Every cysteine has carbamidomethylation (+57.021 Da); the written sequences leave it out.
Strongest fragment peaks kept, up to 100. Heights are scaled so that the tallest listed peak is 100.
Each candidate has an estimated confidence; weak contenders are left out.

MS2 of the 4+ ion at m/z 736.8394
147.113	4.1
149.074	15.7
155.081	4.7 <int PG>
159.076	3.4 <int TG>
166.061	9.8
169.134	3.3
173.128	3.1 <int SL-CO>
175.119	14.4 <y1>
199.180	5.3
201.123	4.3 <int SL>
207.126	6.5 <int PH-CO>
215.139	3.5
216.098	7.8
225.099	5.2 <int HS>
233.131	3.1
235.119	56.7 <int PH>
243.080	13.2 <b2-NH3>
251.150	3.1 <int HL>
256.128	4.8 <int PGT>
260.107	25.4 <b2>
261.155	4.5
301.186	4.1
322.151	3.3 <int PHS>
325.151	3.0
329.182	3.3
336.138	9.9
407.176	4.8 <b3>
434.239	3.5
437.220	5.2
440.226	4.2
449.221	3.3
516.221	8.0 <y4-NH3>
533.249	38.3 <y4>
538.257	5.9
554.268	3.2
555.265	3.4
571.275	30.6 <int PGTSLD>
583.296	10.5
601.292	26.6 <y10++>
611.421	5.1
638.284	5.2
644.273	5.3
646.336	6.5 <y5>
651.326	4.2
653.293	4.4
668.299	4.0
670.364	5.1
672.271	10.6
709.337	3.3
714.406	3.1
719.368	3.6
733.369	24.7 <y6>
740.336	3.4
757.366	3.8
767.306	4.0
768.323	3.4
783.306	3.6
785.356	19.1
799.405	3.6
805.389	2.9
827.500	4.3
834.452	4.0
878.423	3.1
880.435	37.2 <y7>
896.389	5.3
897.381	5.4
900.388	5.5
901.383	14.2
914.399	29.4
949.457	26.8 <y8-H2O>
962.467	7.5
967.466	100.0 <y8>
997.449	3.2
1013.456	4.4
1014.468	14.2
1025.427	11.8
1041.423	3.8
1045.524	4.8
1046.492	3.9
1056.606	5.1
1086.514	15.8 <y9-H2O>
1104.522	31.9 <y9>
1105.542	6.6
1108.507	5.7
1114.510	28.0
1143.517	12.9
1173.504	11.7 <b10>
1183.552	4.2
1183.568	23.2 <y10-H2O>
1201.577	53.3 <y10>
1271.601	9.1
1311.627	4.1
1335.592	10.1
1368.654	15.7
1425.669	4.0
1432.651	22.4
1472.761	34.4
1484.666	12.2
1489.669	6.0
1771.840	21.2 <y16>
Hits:
* MQFNDTGHLEPGTSLDPHSFSLPTCR (0.90)
Molecular formula: C126H190N36O42S2; Monoisotopic mass: 2943.3280 Da; Matched intensity: 54%; Bonds covered: 11 of 25; Species: Cricetulus griseus; Residues whose order the peaks leave open: M1-Q2, N4-E10, P11-D16, P23-C25

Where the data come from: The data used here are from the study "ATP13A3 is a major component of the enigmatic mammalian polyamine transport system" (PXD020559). The sample originates from Cricetulus griseus. The study asks why mutant Chinese hamster ovary cells (CHO-MG) take up less polyamine and resist the polyamine synthesis inhibitor MGBG. Label-free membrane proteomics compared four biological replicates each of wild-type CHO and CHO-MG cells, alongside genome sequencing and knockdown or complementation of ATP13A3. Experimental condition: strain: CHO cells; material: cells; extract: membrane fraction. Peptides were produced with trypsin as the protease. Acquired on Q Exactive HF. Where isotope peaks gave a fragment's charge, it was converted to its singly charged m/z.